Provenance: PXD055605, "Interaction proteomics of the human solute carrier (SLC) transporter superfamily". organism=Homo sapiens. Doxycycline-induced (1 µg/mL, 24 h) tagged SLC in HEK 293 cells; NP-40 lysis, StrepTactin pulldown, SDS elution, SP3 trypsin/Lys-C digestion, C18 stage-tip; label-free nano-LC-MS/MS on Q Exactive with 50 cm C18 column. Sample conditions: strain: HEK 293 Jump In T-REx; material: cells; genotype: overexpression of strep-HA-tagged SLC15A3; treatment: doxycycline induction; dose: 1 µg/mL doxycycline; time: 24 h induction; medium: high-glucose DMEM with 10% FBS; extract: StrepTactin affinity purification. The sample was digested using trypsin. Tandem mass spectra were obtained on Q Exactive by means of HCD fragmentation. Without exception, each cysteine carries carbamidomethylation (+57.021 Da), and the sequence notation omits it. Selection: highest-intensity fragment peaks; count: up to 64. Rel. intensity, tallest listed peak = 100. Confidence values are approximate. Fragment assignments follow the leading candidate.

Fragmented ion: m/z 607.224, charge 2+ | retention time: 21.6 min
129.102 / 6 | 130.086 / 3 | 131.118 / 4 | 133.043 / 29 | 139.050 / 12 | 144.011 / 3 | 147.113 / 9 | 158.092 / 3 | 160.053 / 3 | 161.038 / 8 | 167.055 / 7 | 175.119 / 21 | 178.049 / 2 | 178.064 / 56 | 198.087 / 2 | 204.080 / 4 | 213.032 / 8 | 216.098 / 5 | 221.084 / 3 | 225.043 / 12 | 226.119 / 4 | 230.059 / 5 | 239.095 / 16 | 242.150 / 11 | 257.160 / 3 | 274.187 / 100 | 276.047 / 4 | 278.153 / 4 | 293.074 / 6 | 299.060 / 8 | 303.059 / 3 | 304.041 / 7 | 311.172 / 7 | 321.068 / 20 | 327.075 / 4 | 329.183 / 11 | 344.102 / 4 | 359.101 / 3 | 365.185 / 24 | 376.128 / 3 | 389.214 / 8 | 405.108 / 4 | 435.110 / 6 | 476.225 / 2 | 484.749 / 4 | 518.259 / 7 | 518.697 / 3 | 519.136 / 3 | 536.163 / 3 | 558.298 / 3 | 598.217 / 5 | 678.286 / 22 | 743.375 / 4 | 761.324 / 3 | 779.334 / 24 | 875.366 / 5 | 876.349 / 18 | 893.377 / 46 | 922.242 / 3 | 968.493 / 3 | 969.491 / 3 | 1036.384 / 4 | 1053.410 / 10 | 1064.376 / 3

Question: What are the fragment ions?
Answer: 175.119 (y1 +R); 274.187 (y2 +V); 389.214 (y3 +D); 518.259 (y4 +E); 678.286 (y5 +C); 779.334 (y6 +T); 893.377 (y7 +N); 1053.410 (y8 +C); 321.068 (b2 +CC); 435.110 (b3 +N); 536.163 (b4 +T); 158.092 (y1-NH3); 257.160 (y2-NH3); 761.324 (y6-H2O); 875.366 (y7-H2O); 876.349 (y7-NH3); 1036.384 (y8-NH3); 518.697 (y8-NH3^2); 303.059 (b2-H2O); 519.136 (b4-NH3); 922.242 (b7-H2O); 133.043 (a1); 293.074 (a2); 598.217 (p-H2O^2); 198.087 (internal NT-H2O); 216.098 (internal NT); 376.128 (internal CNT); 405.108 (internal CED)

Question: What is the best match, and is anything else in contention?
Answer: CCNTCEDVR
Probability correct: 99%

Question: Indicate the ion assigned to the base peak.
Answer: What appears at m/z 274.187 is y2, namely the last 2 residues (VR), charge 1+.

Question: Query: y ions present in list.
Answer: y1, y2, y3, y4, y5, y6, y7 and y8.

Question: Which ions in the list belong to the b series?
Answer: b2, b3 and b4.